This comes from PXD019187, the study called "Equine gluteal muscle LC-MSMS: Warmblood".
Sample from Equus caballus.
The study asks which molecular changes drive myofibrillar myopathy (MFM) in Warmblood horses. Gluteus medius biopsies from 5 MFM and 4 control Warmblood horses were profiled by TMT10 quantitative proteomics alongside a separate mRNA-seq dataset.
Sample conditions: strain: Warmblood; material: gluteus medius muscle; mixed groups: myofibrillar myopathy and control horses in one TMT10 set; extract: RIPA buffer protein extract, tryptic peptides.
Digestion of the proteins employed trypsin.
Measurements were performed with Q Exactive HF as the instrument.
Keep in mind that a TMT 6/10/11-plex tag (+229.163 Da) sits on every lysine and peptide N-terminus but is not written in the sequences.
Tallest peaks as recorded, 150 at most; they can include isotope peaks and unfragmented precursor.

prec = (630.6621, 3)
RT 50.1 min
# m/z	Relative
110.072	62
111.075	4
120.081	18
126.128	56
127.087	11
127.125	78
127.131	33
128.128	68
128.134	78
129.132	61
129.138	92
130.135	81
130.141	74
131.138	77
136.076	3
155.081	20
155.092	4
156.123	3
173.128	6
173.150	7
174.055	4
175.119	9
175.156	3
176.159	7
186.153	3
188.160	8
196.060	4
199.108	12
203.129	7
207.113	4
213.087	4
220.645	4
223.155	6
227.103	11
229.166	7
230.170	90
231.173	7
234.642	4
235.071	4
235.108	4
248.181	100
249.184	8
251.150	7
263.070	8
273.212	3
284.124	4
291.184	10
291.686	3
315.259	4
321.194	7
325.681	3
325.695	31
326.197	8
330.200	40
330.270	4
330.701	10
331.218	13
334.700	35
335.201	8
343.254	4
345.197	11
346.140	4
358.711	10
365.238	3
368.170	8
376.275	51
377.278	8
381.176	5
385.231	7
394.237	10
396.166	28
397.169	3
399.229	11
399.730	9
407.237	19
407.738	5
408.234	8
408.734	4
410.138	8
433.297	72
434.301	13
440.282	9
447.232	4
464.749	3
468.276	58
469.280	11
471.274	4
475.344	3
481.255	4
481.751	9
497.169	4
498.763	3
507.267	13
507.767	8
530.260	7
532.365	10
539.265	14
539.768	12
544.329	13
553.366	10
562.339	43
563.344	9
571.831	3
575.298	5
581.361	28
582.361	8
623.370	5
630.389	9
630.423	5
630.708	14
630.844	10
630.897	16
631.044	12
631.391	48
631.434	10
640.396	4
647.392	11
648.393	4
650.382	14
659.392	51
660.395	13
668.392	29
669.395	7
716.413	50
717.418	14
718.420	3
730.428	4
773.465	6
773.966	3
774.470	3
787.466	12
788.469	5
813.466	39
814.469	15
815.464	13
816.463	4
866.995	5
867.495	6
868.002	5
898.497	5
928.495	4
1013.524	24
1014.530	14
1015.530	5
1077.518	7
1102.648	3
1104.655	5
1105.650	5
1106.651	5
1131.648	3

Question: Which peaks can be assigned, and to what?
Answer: tag reporter at 129.138 | tag ion at 230.170 | tag reporter at 130.135 | tag reporter at 128.134 | tag reporter at 127.125 | tag reporter at 131.138 | tag reporter at 130.141 | y(2) at 433.297 | tag reporter at 128.128 | H immonium at 110.072 | tag reporter at 129.132 | b(2) at 468.276 | tag reporter at 126.128 | y(4) at 659.392 | y(1) at 376.275 | y(5) at 716.413 | y(3) at 562.339 | y(4)(2+) at 330.200 | y(6) at 813.466 | b(4)(2+) at 334.700 | tag reporter at 127.131 | b(4)-H2O(2+) at 325.695 | b(4) at 668.392 | b(3) at 581.361 | b(7)-CH4SO at 1013.524 | internal-PG at 155.081 | y(6)(2+) at 407.237 | F immonium at 120.081 | y(6)+i at 814.469 | y(5)+i at 717.418 | b(4)-H2O at 650.382 | b(7)-CH4SO+i at 1014.530 | b(7)(2+) at 539.265 | y(6)+2i at 815.464 | y(4)+i at 660.395 | b(1) at 331.218 | y(2)+i at 434.301 | y(3)-H2O at 544.329 | internal-PE-CO at 199.108 | b(7)(2+)+i at 539.768 | b(2)+i at 469.280 | internal-PG-CO at 127.087 | internal-PE at 227.103 | b(5)-H2O(2+) at 399.229 | b(3)(2+) at 291.184 | y(4)(2+)+i at 330.701 | a(3) at 553.366 | y(5)(2+) at 358.711 | y(3)+i at 563.344 | b(5)-H2O(2+)+i at 399.730 | a(2) at 440.282 | b(6)(2+) at 481.751 | internal-FM(ox)D at 410.138 | b(4)(2+)+i at 335.201 | b(5)(2+) at 408.234 | b(3)+i at 582.361 | internal-M(ox)D at 263.070 | b(4)-H2O(2+)+i at 326.197 | y(1)+i at 377.278 | tag ion+i at 231.173 | b(7) at 1077.518 | b(7)-H2O(2+) at 530.260 | y(4)-H2O(2+) at 321.194 | b(4)+i at 669.395 | internal-HL at 251.150 | internal-HL-CO at 223.155 | y(6)(2+)+i at 407.738 | internal-PGPE at 381.176 | b(6)-CH4SO at 898.497 | b(7)-CH4SO+2i at 1015.530 | b(2)(2+) at 234.642 | internal-SF at 235.108 | y(6)+3i at 816.463 | internal-GPE at 284.124 | internal-SF-CO at 207.113 | H immonium+i at 111.075 | y(7) at 928.495 | internal-SFM(ox)D at 497.169 | internal-M(ox)D-CO at 235.071 | internal-DP at 213.087 | b(5)(2+)+i at 408.734 | a(4) at 640.396 | y(5)+2i at 718.420 | y(7)(2+) at 464.749 | b(3)(2+)+i at 291.686

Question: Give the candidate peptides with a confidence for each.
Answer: THLSFM(ox)DPGPEGK
How sure: high, 99%